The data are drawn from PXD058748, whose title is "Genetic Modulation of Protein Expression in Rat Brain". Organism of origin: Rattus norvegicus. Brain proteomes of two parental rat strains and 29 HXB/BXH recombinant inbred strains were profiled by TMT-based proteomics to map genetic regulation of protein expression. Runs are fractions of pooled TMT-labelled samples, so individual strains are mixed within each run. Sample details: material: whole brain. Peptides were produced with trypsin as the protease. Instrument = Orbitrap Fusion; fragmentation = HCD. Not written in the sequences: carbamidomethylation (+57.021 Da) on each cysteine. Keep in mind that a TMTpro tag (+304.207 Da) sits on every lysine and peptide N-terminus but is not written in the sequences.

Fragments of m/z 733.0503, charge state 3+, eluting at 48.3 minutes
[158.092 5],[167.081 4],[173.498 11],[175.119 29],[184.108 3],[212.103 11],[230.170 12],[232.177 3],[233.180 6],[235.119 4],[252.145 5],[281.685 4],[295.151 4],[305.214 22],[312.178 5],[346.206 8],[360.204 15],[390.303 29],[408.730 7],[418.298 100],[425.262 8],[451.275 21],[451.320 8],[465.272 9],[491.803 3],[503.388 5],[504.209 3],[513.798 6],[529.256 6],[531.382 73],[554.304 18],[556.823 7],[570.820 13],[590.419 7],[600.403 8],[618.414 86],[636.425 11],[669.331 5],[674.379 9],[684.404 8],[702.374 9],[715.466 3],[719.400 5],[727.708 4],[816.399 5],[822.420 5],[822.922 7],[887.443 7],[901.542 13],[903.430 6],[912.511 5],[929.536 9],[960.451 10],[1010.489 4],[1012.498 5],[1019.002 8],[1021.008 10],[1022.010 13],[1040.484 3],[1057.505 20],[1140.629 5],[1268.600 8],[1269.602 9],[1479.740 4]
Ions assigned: y1 at 175.119, y2 at 312.178, y3 at 425.262, y4 at 554.304, y5 at 669.331, y6 at 816.399, y7 at 903.430, y8 at 960.451, y9 at 1057.505, y9^2+ at 529.256, y11 at 1268.600, b3 at 719.400, b3^2+ at 360.204, b4^2+ at 408.730, b5 at 929.536, b5^2+ at 465.272, b6^2+ at 513.798, b7 at 1140.629, b7^2+ at 570.820, b12^2+ at 822.420, y1-NH3 at 158.092, y2-NH3 at 295.151, y9-NH3 at 1040.484, b3-NH3 at 702.374, b5-NH3 at 912.511, a5 at 901.542, int(PGSFD) at 504.209, intact tag at 305.214, b12^2+ isotope at 822.922, y11 isotope at 1269.602
Best hit: REEPLPNPGSFDELHR (prob. 0.99)
Modified residues: only the fixed ones
Chemical formula: C90[13C]7H150N26[15N]2O30
Error: +1.9 ppm
Intensity explained: 35%
Cleavages seen: 13 of 15